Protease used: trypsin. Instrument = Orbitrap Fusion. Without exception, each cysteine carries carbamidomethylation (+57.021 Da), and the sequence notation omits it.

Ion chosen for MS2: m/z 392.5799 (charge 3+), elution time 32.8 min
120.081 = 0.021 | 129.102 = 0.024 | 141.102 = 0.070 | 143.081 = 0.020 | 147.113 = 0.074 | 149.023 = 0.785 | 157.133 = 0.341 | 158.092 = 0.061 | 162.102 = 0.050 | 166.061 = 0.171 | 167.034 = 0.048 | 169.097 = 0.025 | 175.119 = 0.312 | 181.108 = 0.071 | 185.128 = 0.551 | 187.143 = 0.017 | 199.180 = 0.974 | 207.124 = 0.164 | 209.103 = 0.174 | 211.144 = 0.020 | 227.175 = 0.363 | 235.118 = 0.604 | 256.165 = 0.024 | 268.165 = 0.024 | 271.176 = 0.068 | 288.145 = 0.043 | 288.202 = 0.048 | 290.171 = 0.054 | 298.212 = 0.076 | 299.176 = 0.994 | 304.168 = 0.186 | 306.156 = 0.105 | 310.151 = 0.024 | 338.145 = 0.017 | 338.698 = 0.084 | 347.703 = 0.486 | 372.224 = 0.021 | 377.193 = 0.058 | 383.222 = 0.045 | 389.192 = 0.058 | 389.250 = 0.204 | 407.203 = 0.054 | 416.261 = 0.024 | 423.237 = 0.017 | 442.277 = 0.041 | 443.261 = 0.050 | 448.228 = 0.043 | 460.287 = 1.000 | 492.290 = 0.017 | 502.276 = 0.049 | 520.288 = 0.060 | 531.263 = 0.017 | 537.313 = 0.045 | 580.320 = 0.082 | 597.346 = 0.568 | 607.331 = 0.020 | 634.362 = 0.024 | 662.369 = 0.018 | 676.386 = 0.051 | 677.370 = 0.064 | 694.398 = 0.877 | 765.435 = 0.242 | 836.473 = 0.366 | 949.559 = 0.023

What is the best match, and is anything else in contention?
LLLAAPHATLR
Confidence in the match: high

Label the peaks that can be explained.
141.102 → internal AP-CO
143.081 → internal AA
157.133 → internal LA-CO
158.092 → y1-NH3
169.097 → internal AP
175.119 → y1
181.108 → internal HA-CO
185.128 → internal LA
199.180 → a2
207.124 → internal PH-CO
209.103 → internal HA
227.175 → b2
235.118 → internal PH
256.165 → internal LAA
271.176 → y2-NH3
288.202 → y2
290.171 → y5-H2O 2+
298.212 → internal LLA
299.176 → y5 2+
306.156 → internal APH
310.151 → internal HAT
338.698 → y6-H2O 2+
347.703 → y6 2+
372.224 → y3-NH3
377.193 → internal AAPH
383.222 → y7 2+
389.250 → y3
407.203 → internal PHAT
423.237 → internal HATL
442.277 → y4-H2O
443.261 → y4-NH3
460.287 → y4
520.288 → internal PHATL
580.320 → y5-NH3
597.346 → y5
676.386 → y6-H2O
677.370 → y6-NH3
694.398 → y6
765.435 → y7
836.473 → y8
949.559 → y9

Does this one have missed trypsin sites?
Zero.

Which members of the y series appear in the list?
y1, y2, y3, y4, y5, y6, y7, y8 and y9.

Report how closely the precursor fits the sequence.
Referenced to the computed m/z of 392.5802, the error is -0.6 ppm.

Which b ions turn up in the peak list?
b2.